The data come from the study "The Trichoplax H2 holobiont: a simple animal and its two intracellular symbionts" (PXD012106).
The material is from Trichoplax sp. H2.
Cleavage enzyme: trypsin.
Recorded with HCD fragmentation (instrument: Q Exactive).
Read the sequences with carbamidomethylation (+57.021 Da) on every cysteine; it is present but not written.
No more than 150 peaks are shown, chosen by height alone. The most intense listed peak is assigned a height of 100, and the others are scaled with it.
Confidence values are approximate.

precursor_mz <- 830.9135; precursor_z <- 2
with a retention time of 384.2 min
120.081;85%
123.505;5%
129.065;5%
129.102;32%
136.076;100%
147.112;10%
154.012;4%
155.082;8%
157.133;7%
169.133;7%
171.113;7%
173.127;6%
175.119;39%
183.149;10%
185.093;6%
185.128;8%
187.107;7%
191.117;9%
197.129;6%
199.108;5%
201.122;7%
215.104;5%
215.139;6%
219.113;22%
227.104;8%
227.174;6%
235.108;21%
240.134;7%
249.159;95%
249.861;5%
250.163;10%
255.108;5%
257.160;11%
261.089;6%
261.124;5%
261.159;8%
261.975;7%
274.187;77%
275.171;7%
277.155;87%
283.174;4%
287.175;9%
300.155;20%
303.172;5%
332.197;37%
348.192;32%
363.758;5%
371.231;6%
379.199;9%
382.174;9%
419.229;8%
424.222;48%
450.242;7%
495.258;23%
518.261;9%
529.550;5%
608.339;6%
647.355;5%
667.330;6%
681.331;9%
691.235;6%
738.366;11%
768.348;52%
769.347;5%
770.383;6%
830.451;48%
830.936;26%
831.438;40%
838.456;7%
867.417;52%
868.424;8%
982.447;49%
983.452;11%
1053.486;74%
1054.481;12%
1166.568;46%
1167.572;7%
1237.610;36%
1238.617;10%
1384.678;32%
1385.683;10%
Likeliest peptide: YLFALADVSYEDVR (almost certain)
Formula: C77H113N17O24
Matched intensity: 71%
Measured neutral mass: 1659.812 Da
Stretches of unproven order: Y1-L2, E11-D12
Peak annotations: 120.081 [F immonium], 136.076 [Y immonium], 157.133 [int. AL-CO], 175.119 [y(1)], 185.128 [int. AL], 187.107 [int. VS], 191.117 [int. FA-CO], 215.104 [int. DV], 219.113 [int. FA], 249.159 [a(2)], 250.163 [a(2) M+1], 257.160 [y(2)-NH3], 261.159 [int. LF], 274.187 [y(2)], 277.155 [b(2)], 300.155 [int. LAD], 332.197 [int. LFA], 424.222 [b(3)], 495.258 [b(4)], 518.261 [y(4)], 608.339 [b(5)], 681.331 [y(5)], 768.348 [y(6)], 769.347 [y(6) M+1], 867.417 [y(7)], 868.424 [y(7) M+1], 982.447 [y(8)], 983.452 [y(8) M+1], 1053.486 [y(9)], 1054.481 [y(9) M+1], 1166.568 [y(10)], 1167.572 [y(10) M+1], 1237.610 [y(11)], 1238.617 [y(11) M+1], 1384.678 [y(12)], 1385.683 [y(12) M+1]